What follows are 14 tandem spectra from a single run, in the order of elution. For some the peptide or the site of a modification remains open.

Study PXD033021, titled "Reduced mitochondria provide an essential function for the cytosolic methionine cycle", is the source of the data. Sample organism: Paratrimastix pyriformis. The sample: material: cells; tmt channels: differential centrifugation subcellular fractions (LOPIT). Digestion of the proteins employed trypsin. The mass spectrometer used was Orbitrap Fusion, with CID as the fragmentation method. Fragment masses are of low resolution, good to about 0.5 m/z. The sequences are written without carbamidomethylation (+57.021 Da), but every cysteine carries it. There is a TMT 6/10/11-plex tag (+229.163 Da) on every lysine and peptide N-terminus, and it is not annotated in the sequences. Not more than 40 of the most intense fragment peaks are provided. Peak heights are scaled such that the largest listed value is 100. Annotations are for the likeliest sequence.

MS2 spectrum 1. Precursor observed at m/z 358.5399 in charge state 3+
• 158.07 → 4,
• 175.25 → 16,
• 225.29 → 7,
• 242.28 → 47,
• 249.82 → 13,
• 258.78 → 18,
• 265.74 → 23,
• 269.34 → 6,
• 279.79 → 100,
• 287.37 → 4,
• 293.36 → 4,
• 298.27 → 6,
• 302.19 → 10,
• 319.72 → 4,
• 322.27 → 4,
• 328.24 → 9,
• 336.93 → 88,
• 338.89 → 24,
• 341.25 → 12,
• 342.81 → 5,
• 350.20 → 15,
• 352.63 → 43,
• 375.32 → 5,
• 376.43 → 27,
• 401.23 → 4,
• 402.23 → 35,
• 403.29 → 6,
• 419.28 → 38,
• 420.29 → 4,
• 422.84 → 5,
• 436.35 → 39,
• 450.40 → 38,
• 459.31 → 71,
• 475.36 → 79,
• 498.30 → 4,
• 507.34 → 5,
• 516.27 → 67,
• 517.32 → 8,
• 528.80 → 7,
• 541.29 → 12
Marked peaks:
m/z 175.25: y1
m/z 322.27: y2
m/z 419.28: y3
m/z 516.27: y4
m/z 258.78: y4 2+
m/z 336.93: y5 2+
m/z 287.37: b1
m/z 402.23: b2
m/z 279.79: b3 2+
m/z 328.24: b4 2+
m/z 450.40: b6 2+
m/z 158.07: y1-NH3
m/z 401.23: y3-H2O
m/z 541.29: b3-NH3
m/z 352.63: precursor-H2O 3+
m/z 403.29: b2 13C
m/z 420.29: y3 13C
m/z 517.32: y4 13C
Best candidate: GDRPPFR (99%)
Calculated monoisotopic mass: 1072.5981 Da | Protein: Branchpoint-bridging protein (PAPYR_5685, A0ABQ8UJA9) | Neutral mass: 1072.598 Da

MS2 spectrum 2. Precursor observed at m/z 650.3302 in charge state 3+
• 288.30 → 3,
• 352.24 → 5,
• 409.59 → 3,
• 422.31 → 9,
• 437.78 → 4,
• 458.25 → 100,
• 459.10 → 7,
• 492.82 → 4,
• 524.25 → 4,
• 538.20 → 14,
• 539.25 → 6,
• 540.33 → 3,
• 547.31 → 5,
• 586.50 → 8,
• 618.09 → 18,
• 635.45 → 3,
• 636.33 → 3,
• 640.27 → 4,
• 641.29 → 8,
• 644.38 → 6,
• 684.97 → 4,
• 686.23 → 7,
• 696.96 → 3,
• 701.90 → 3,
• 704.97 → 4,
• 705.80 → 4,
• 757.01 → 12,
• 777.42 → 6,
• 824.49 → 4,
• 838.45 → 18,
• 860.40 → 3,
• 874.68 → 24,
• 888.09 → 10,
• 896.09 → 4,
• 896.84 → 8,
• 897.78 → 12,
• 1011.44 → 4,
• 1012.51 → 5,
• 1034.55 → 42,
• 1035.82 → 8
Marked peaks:
m/z 777.42: y7
m/z 874.68: y8
m/z 437.78: y8 2+
m/z 1034.55: y9
m/z 701.90: y12 2+
m/z 547.31: b3
m/z 352.24: b4 2+
m/z 458.25: b6 2+
m/z 538.20: b7 2+
m/z 635.45: b9 2+
m/z 684.97: b10 2+
m/z 757.01: b12 2+
m/z 838.45: b13 2+
m/z 888.09: b14 2+
Best candidate: STERPDCPPVSGYVR (99%)
Calculated monoisotopic mass: 1947.9676 Da | Protein: START domain (PAPYR_6544, A0ABQ8UHF5) | Neutral mass: 1947.969 Da

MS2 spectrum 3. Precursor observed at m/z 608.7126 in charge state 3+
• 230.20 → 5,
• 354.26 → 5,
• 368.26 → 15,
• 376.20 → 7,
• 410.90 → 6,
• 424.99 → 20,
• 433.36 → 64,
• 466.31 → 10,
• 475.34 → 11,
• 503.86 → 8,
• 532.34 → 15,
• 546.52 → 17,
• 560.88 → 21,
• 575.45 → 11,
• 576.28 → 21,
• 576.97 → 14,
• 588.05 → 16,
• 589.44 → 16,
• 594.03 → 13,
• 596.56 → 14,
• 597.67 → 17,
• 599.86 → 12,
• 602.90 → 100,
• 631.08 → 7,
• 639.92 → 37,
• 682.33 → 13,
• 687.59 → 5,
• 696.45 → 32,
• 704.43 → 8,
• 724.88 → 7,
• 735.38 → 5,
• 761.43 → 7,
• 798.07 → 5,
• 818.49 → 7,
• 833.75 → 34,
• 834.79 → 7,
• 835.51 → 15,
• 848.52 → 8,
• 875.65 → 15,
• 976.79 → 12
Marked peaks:
m/z 376.20: y1
m/z 433.36: y2
m/z 546.52: y3
m/z 704.43: y5
m/z 761.43: y6
m/z 818.49: y7
m/z 875.65: y8
m/z 976.79: y9
m/z 368.26: b4 2+
m/z 848.52: b5
m/z 424.99: b5 2+
m/z 475.34: b6 2+
m/z 503.86: b7 2+
m/z 532.34: b8 2+
m/z 560.88: b9 2+
m/z 639.92: b11 2+
m/z 696.45: b12 2+
m/z 631.08: b11-H2O 2+
m/z 602.90: precursor-H2O 3+
Best candidate: RHVLITGGGTGLGK (99%)
Calculated monoisotopic mass: 1823.1147 Da | Protein: 3-ketodihydrosphingosine reductase (PAPYR_7502, A0ABQ8UCV7) | Neutral mass: 1823.116 Da

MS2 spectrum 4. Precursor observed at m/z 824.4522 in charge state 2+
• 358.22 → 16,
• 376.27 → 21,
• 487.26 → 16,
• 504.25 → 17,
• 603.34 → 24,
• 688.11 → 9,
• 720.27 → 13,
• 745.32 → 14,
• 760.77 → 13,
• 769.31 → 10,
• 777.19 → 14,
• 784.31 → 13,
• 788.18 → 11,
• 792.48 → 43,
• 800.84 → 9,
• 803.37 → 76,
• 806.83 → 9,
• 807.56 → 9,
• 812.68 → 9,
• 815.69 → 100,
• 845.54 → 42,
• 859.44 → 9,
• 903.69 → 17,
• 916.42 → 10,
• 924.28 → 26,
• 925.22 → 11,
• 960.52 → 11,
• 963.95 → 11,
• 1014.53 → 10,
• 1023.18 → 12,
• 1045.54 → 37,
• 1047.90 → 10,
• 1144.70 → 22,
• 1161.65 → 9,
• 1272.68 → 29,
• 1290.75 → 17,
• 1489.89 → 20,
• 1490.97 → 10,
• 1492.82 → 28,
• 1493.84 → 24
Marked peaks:
m/z 376.27: y1
m/z 504.25: y2
m/z 603.34: y3
m/z 845.54: y5
m/z 960.52: y6
m/z 1161.65: y8
m/z 1290.75: y9
m/z 358.22: b1
m/z 487.26: b2
m/z 803.37: b5
m/z 916.42: b6
m/z 1045.54: b7
m/z 1272.68: b9 or y9-H2O
m/z 815.69: precursor-H2O 2+
Best candidate: QENSDLEVQK (99%)
Calculated monoisotopic mass: 1646.8881 Da | Protein: Dynein-1-beta heavy chain (PAPYR_7517, A0ABQ8UCW4) | Neutral mass: 1646.890 Da

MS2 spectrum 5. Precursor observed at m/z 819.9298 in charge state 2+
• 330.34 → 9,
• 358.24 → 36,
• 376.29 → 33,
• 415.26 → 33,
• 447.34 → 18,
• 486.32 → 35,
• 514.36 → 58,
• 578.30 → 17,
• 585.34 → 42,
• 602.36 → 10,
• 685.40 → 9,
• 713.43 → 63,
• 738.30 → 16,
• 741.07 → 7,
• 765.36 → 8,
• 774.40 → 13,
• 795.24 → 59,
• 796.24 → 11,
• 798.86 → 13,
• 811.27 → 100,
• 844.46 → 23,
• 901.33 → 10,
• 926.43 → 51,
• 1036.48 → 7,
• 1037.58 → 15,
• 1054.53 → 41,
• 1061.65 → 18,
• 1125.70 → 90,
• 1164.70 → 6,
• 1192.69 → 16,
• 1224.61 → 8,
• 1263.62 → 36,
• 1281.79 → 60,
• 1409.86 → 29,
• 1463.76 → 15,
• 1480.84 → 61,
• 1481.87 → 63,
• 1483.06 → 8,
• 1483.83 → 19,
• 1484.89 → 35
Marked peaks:
m/z 376.29: y1
m/z 447.34: y2
m/z 578.30: y3
m/z 738.30: y4
m/z 795.24: y5
m/z 926.43: y6
m/z 1054.53: y7
m/z 1125.70: y8
m/z 1224.61: y9
m/z 1281.79: y10
m/z 358.24: b1
m/z 415.26: b2
m/z 514.36: b3
m/z 585.34: b4
m/z 713.43: b5
m/z 844.46: b6
m/z 1061.65: b8
m/z 1192.69: b9
m/z 1263.62: b10
m/z 1036.48: y7-H2O
m/z 1037.58: y7-NH3
m/z 330.34: a1
m/z 486.32: a3
m/z 685.40: a5
m/z 1164.70: a9
m/z 811.27: precursor-H2O 2+
m/z 796.24: y5 13C
Best candidate: QGVAQMGCMAK (99%)
Calculated monoisotopic mass: 1637.8457 Da | Protein: Long chain acyl-CoA synthetase 7 (PAPYR_5786, A0ABQ8UL13) | Neutral mass: 1637.845 Da

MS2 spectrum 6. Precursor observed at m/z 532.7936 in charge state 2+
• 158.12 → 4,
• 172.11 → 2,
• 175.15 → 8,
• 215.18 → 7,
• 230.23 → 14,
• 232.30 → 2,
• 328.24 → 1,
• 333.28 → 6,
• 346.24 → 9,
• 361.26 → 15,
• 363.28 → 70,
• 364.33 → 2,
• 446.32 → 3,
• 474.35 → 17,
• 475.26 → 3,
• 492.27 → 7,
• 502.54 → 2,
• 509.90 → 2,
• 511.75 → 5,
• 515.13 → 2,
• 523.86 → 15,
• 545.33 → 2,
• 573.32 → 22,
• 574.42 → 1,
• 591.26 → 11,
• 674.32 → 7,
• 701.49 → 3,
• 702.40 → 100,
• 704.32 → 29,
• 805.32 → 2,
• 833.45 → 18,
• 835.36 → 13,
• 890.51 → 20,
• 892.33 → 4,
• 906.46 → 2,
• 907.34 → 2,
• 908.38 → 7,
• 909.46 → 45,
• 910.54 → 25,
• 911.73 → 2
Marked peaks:
m/z 175.15: y1
m/z 363.28: y3
m/z 492.27: y4
m/z 591.26: y5
m/z 704.32: y6
m/z 361.26: b1
m/z 474.35: b2
m/z 702.40: b4
m/z 833.45: b5
m/z 890.51: b6
m/z 158.12: y1-NH3
m/z 215.18: y2-NH3
m/z 346.24: y3-NH3
m/z 333.28: a1
m/z 446.32: a2
m/z 573.32: b3 or y5-H2O
m/z 523.86: precursor-H2O 2+
m/z 364.33: y3 13C
Best candidate: MLVEMGR (99%)
Calculated monoisotopic mass: 1063.5721 Da | Protein: Ubiquitinconjugating enzyme subfamily protein (PAPYR_6789, A0ABQ8UK41) | Neutral mass: 1063.573 Da

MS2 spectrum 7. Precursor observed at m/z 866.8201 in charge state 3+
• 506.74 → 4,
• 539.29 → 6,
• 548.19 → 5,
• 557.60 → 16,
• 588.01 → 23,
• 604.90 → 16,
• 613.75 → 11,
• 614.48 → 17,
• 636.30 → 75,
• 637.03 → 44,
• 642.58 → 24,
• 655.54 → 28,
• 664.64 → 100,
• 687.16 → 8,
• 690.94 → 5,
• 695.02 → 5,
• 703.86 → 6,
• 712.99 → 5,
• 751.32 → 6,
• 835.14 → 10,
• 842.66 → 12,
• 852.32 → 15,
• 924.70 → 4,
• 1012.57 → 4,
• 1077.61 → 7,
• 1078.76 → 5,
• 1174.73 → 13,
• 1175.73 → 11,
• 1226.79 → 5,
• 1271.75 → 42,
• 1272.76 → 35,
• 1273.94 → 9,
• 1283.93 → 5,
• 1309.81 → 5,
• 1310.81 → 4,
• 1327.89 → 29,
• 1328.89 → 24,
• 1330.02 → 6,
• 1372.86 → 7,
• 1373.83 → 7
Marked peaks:
m/z 1077.61: y10
m/z 539.29: y10 2+
m/z 1174.73: y11
m/z 588.01: y11 2+
m/z 1271.75: y12
m/z 636.30: y12 2+
m/z 1372.86: y13
m/z 687.16: y13 2+
m/z 1012.57: b7
m/z 557.60: b8 2+
m/z 1226.79: b9
m/z 613.75: b9 2+
m/z 1327.89: b10
m/z 664.64: b10 2+
m/z 712.99: b11 2+
m/z 924.70: b15 2+
m/z 604.90: b9-H2O 2+
m/z 1309.81: b10-H2O
m/z 655.54: b10-H2O 2+
m/z 1175.73: y11 13C
m/z 1272.76: y12 13C
m/z 1328.89: b10 13C
m/z 1373.83: y13 13C
Best candidate: GREELVVTITPPPQTPTSPPPR (90%)
Calculated monoisotopic mass: 2597.4380 Da | Protein: DUF7886 domain-containing protein (PAPYR_1788, A0ABQ8URA0) | Neutral mass: 2597.438 Da

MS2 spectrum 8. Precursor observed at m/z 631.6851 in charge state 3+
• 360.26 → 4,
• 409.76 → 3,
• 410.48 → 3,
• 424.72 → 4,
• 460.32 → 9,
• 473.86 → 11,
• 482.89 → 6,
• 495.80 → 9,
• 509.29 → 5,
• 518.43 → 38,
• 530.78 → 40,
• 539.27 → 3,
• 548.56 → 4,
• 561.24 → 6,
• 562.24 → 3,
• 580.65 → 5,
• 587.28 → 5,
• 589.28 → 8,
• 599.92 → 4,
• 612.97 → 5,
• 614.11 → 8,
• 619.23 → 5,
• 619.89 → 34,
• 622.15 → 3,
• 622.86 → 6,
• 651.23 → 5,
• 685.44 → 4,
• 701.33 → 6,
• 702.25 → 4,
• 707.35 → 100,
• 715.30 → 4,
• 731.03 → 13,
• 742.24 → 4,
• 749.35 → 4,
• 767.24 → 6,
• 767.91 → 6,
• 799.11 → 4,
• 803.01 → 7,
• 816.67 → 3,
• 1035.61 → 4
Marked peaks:
m/z 360.26: y3
m/z 587.28: y5
m/z 715.30: y6
m/z 685.44: b4
m/z 460.32: b6 2+
m/z 495.80: b7 2+
m/z 539.27: b8 2+
m/z 803.01: b13 2+
m/z 530.78: b8-H2O 2+
Best candidate: TLQLYAASTQNLANR (90%)
Calculated monoisotopic mass: 1892.0319 Da | Protein: DnaJ subfamily C member 2 (PAPYR_7162, A0ABQ8UIU4) | Neutral mass: 1892.033 Da

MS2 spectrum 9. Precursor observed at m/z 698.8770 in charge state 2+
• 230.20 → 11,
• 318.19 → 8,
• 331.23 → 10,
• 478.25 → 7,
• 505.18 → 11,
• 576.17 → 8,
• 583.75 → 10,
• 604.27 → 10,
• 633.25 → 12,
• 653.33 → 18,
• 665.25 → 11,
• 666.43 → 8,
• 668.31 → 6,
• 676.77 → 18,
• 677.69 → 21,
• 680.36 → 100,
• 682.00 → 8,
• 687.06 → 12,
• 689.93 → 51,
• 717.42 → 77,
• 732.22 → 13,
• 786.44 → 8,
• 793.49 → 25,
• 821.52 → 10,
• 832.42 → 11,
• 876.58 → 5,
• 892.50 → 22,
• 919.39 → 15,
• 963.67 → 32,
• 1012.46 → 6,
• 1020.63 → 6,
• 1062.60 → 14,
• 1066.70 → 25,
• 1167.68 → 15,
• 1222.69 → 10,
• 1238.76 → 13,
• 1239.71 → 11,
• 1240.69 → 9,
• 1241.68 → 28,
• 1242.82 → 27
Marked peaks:
m/z 505.18: y4
m/z 604.27: y5
m/z 717.42: y6
m/z 832.42: y7
m/z 919.39: y8
m/z 1066.70: y9
m/z 331.23: b1
m/z 478.25: b2
m/z 680.36: b4
m/z 793.49: b5
m/z 892.50: b6
m/z 963.67: b7
m/z 1062.60: b8
m/z 1222.69: b9
m/z 318.19: y2-NH3
m/z 689.93: precursor-H2O 2+
Best candidate: TFSDLVAVCR (99%)
Calculated monoisotopic mass: 1395.7383 Da | Protein: 60S ribosomal protein L7a (PAPYR_7921, Q3SAE0) | Neutral mass: 1395.739 Da

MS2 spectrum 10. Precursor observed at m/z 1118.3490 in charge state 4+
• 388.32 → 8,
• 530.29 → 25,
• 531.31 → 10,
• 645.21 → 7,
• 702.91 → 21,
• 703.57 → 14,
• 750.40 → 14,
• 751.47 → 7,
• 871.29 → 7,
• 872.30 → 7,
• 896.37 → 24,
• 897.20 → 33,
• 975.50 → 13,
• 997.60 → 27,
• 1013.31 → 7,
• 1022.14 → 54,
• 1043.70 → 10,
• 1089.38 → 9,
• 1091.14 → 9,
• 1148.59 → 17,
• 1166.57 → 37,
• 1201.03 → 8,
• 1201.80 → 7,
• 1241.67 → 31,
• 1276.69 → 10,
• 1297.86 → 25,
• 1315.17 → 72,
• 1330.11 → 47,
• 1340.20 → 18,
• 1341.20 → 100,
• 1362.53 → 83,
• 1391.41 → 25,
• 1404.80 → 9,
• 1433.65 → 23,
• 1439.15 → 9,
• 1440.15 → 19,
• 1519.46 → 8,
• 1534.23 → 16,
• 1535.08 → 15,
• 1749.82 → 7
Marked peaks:
m/z 530.29: y4
m/z 645.21: y5
m/z 871.29: y7
m/z 1404.80: y11
m/z 702.91: y11 2+
m/z 1148.59: y21 2+
m/z 1340.20: y25 2+
m/z 1013.31: y26 3+
m/z 1091.14: y28 3+
m/z 388.32: b2
m/z 750.40: b6
m/z 975.50: b8
m/z 896.37: b13 2+
m/z 1534.23: b27 2+
m/z 1201.03: b20 2+ or b31 3+
m/z 531.31: y4 13C
m/z 751.47: b6 13C
Best candidate: ASPPPAPQPQAYKPASEAGPAGPIVLDTFERPEDLLER (90%)
Calculated monoisotopic mass: 4469.3637 Da | Protein: Sde2 N-terminal ubiquitin domain-containing protein (PAPYR_97, A0ABQ8UZV0) | Neutral mass: 4469.367 Da

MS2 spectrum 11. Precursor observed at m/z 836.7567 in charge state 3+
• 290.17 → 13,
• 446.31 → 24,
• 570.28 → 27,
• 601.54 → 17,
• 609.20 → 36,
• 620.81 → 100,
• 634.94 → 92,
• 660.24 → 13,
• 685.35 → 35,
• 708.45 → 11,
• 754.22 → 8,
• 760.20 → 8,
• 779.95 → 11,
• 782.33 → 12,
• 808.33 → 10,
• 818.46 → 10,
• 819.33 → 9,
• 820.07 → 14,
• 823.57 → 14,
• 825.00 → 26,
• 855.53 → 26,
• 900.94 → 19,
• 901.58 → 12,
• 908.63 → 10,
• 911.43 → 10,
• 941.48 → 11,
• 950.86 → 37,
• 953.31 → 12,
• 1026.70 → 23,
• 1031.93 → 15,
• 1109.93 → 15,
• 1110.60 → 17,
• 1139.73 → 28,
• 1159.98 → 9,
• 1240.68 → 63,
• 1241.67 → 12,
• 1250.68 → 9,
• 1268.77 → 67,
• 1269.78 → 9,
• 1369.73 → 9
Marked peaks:
m/z 290.17: y2
m/z 446.31: y4
m/z 609.20: y5
m/z 708.45: y6
m/z 855.53: y7
m/z 1268.77: y11
m/z 634.94: y11 2+
m/z 1369.73: y12
m/z 685.35: y12 2+
m/z 782.33: b4
m/z 911.43: b5
m/z 1026.70: b6
m/z 1139.73: b7
m/z 1240.68: b8
m/z 620.81: b8 2+
m/z 900.94: b13 2+
m/z 950.86: b14 2+
m/z 1031.93: b15 2+
m/z 1109.93: b17 2+
m/z 1250.68: y11-H2O
m/z 818.46: b12-H2O 2+
m/z 941.48: b14-H2O 2+
m/z 1241.67: b8 13C
m/z 1269.78: y11 13C
Best candidate: YEIFEDITPSTQFVYGVDR (99%)
Calculated monoisotopic mass: 2507.2423 Da | Protein: Protein kinase domain-containing protein (PAPYR_3604, A0ABQ8UU12) | Neutral mass: 2507.248 Da

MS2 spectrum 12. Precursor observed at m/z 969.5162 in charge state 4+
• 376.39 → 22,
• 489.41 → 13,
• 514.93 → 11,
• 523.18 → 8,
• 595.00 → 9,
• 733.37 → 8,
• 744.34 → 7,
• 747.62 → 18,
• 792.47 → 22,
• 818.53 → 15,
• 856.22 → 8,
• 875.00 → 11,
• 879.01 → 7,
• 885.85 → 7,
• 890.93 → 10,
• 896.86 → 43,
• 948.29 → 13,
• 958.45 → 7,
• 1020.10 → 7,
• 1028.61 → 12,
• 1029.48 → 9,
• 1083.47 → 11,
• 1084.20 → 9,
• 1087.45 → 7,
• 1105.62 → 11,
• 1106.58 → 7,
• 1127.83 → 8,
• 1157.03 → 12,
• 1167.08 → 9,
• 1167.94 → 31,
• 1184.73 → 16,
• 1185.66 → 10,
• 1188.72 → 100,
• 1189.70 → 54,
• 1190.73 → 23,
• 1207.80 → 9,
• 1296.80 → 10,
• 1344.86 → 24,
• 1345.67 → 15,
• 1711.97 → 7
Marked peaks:
m/z 376.39: y1
m/z 489.41: y2
m/z 747.62: y4
m/z 818.53: y5
m/z 1127.83: y8
m/z 1184.73: y9
m/z 885.85: y15 2+
m/z 1083.47: y19 2+
m/z 1167.08: y21 2+
m/z 1028.61: b7
m/z 514.93: b7 2+
m/z 1188.72: b8
m/z 595.00: b8 2+
m/z 856.22: b13 2+
m/z 1296.80: y10-NH3
m/z 1087.45: b18-H2O 2+
m/z 1029.48: b7 13C
m/z 1185.66: y9 13C
m/z 1189.70: b8 13C
Best candidate: LWAEVEACPPCPAPIIASTPATEGPVLAEEIK (90%)
Calculated monoisotopic mass: 3874.0302 Da | Protein: DUF913 domain-containing protein (PAPYR_10854, A0ABQ8U504) | Neutral mass: 3874.036 Da

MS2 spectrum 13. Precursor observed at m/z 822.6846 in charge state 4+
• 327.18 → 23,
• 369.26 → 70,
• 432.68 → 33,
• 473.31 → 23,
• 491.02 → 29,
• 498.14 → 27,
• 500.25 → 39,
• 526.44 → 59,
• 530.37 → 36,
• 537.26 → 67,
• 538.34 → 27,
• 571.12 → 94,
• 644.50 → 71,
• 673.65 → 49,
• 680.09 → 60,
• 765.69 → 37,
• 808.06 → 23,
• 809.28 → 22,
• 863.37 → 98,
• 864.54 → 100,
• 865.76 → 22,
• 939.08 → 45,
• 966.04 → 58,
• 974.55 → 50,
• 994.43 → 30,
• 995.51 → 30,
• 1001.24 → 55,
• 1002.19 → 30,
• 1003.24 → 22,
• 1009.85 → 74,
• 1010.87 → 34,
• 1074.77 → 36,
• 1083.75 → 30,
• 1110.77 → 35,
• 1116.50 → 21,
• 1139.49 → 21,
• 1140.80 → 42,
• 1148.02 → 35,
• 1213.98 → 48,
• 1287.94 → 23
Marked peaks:
m/z 369.26: y3
m/z 537.26: y5
m/z 863.37: y8
m/z 994.43: y9
m/z 498.14: y9 2+
m/z 1001.24: y18 2+
m/z 1074.77: y19 2+
m/z 1140.80: b10
m/z 1287.94: b11
m/z 808.06: b14 2+
m/z 1009.85: b18 2+
m/z 1148.02: b20 2+
m/z 538.34: y5 13C
Best candidate: ILVGLGDTAAFAQQNFAAFEMPTQPAPPR (60%); or something unlisted (40%)
Neutral mass: 3286.709 Da

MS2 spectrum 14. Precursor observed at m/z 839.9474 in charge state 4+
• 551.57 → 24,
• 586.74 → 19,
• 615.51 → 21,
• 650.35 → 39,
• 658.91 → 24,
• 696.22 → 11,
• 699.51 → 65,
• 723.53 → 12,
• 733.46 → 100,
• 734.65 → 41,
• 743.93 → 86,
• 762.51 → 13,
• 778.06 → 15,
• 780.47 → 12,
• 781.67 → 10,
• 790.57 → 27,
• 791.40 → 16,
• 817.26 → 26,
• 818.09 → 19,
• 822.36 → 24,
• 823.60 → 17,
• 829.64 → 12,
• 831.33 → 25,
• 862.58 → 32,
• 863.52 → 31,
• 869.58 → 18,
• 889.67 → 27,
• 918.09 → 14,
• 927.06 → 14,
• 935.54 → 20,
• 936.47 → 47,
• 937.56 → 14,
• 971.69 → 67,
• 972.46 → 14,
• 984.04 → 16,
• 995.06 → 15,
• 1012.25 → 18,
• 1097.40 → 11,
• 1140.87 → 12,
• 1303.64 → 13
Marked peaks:
m/z 733.46: y4
m/z 935.54: y6
m/z 790.57: y14 2+
m/z 862.58: y16 2+
m/z 936.47: y17 2+
m/z 971.69: y18 2+
m/z 743.93: b13 2+
m/z 889.67: b16 2+
m/z 918.09: b17 2+
m/z 1097.40: b21 2+
m/z 1140.87: b22 2+
m/z 1303.64: b26-H2O 2+
m/z 1012.25: b19 2+ or y19-H2O 2+
m/z 734.65: y4 13C
Best candidate: IMANIEEAAGSVAFGSGMGAVSAATTPFLK (60%); or something unlisted (40%)
Neutral mass: 3355.760 Da